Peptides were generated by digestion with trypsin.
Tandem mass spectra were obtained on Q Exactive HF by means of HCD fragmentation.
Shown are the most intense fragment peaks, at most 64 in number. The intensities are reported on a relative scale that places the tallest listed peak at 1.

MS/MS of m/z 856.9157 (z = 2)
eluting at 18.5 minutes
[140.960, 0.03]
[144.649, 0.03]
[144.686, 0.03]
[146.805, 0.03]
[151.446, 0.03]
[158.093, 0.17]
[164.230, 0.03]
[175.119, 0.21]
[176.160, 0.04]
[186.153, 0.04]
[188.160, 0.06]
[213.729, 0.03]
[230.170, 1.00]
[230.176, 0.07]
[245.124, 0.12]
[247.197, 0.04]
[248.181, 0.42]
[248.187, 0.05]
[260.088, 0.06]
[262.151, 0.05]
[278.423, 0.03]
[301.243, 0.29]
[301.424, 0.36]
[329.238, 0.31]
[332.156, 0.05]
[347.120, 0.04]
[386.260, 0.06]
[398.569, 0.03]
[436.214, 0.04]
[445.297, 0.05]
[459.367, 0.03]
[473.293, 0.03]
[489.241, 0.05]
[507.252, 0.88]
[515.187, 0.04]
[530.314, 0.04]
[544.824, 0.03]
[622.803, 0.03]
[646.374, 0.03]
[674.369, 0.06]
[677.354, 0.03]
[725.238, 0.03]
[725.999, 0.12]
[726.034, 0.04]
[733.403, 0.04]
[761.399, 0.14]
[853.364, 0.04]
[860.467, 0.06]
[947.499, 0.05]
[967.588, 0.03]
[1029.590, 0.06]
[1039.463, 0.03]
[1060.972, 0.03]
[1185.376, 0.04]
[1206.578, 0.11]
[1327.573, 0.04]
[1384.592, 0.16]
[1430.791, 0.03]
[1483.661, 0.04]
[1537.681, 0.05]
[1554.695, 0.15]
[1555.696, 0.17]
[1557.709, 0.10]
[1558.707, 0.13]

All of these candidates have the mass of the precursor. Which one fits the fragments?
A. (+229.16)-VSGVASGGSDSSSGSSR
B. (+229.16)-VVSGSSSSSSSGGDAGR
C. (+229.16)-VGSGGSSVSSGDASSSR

C
Matched b and y ions per candidate: 5 for A, 3 for B and 17 for C.

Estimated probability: 99%
Annotation:
230.170 tag ion
507.252 y5
329.238 b1
301.243 a1
175.119 y1
158.093 y1-17
1384.592 y16
761.399 b7
245.124 y2-17
1206.578 b12
386.260 b2
674.369 b6
260.088 internal SGD
860.467 b8
947.499 b9
445.297 a3
332.156 y3-17
262.151 y2
489.241 y5-18
436.214 y4
733.403 a7
853.364 y9
1327.573 y15
347.120 internal SSGD
530.314 b4
473.293 b3
1039.463 y11
646.374 a6